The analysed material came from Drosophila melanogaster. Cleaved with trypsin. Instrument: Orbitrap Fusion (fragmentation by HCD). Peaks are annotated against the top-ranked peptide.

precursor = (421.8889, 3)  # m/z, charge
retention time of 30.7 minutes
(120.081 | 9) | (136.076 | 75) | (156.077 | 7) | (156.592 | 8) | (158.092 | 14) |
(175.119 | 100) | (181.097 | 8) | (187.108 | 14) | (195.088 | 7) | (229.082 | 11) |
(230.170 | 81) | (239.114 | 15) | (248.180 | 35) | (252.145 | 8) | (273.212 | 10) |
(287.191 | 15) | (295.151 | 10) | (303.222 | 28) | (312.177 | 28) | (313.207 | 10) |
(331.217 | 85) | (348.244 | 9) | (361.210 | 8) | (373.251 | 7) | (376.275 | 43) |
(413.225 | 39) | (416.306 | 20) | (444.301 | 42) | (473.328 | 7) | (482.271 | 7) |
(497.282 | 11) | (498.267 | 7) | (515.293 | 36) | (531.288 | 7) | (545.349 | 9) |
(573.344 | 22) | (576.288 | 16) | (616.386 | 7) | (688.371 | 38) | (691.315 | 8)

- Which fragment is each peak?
  m/z 175.119: y1
m/z 312.177: y2
m/z 156.592: y2++
m/z 413.225: y3
m/z 576.288: y4
m/z 691.315: y5
m/z 331.217: b1
m/z 444.301: b2
m/z 573.344: b3
m/z 688.371: b4
m/z 158.092: y1-NH3
m/z 295.151: y2-NH3
m/z 303.222: a1
m/z 416.306: a2
m/z 545.349: a3
m/z 239.114: int. TH
m/z 136.076: immonium Y
m/z 230.170: whole tag

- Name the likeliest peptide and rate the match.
  [TMT6plex]-TIEDYTHR
Estimated probability: 99%
Other possibilities: none in contention

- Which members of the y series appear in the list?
  y1, y2, y3, y4 and y5.

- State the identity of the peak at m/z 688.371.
  m/z 688.371 corresponds to b4, i.e. the first 4 residues (TIED), charge 1+.